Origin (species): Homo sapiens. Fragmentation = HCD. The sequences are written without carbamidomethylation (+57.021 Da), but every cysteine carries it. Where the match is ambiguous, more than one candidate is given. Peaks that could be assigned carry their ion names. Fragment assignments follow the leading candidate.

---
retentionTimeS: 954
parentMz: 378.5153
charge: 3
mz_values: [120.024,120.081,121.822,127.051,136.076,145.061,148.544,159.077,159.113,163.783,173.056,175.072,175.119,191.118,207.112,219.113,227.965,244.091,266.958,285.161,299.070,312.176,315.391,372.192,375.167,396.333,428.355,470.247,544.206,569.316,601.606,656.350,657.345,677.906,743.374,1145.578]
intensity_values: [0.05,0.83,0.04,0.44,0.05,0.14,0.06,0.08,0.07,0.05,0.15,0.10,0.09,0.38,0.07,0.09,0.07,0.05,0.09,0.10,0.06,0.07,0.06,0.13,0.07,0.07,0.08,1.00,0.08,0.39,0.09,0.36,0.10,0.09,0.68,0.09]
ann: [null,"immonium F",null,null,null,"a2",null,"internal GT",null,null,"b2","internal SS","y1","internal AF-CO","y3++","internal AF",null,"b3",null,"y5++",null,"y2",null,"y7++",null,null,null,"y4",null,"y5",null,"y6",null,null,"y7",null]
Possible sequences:
* GDAFSSVGTHR (99%)
PTMs: none
Elemental formula: C47H72N16O17
Calculated monoisotopic mass: 1132.5261 Da
Mass error: -1.8 ppm
Share of listed intensity explained: 74%
Bond coverage: 9 of 10
Protein match: Ceramide transfer protein (CERT1, Q9Y5P4)
Residues: 356-366
Protein's organism: Homo sapiens
Order not shown by the fragments: G1-D2